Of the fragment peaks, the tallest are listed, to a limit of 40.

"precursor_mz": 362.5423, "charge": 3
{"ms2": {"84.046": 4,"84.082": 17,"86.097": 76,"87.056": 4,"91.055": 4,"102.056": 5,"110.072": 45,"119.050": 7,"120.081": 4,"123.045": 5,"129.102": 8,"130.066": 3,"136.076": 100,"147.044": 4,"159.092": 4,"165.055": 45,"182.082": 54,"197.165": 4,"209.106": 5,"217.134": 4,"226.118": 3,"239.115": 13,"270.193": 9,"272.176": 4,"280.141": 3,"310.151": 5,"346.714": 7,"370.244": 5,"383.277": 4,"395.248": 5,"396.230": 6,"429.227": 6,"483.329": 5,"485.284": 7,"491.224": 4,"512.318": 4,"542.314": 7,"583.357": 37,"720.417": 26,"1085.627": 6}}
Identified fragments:
immonium E-H2O 84.046
immonium L/I 86.097
immonium E 102.056
immonium H 110.072
immonium Y 136.076
y1 182.082
b2 270.193
int(AHA) 280.141
b3 383.277
b7^2 396.230
b4 512.318
b5 583.357
b6 720.417
Peptide call: RLLEAHALY 0.99
Chemical formula: C50H80N14O13
Calculated mass: 1084.6029 Da
Matched intensity: 66%
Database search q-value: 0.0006
From protein: Telomerase protein component 1 (TEP1, Q99973)
Residues the ladder does not order: R1-L2

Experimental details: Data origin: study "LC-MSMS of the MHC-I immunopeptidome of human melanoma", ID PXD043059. The sample analysed here came from Homo sapiens. The sample: extract: MHC class I immunoprecipitated peptides. A protease was not used on the sample before the peptides were measured. Mass spectrometer: orbitrap.